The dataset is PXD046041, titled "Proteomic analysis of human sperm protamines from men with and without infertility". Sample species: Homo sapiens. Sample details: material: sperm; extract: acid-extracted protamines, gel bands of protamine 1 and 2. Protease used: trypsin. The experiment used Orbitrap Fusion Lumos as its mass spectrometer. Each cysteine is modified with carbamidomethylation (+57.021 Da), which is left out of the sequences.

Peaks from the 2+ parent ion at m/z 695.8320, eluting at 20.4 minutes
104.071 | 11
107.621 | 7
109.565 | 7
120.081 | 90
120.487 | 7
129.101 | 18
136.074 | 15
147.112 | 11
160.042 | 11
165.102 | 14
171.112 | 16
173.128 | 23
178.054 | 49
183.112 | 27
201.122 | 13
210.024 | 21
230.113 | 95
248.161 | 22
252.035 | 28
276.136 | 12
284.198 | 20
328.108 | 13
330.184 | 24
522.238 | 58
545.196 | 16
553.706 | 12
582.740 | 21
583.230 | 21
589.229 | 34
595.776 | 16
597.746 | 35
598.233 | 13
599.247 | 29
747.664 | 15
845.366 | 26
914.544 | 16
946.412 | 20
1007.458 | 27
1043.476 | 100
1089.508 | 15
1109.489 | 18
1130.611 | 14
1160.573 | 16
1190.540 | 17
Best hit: VTFPTYVM(diox)GDTK
Match probability: 85%
PTMs: dioxidation on M8; Molecular formula: C62H95N13O21S; Bond coverage: 7 of 11; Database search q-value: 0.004; Observed mass: 1389.649 Da
Annotation:
120.081  imm F
129.101  y1-H2O
136.074  imm Y
147.112  y1
173.128  a2
183.112  b2-H2O
201.122  b2
248.161  y2
330.184  b3-H2O
522.238  y9++
583.230  y5
595.776  y10++
845.366  y7
946.412  y8
1043.476  y9
1190.540  y10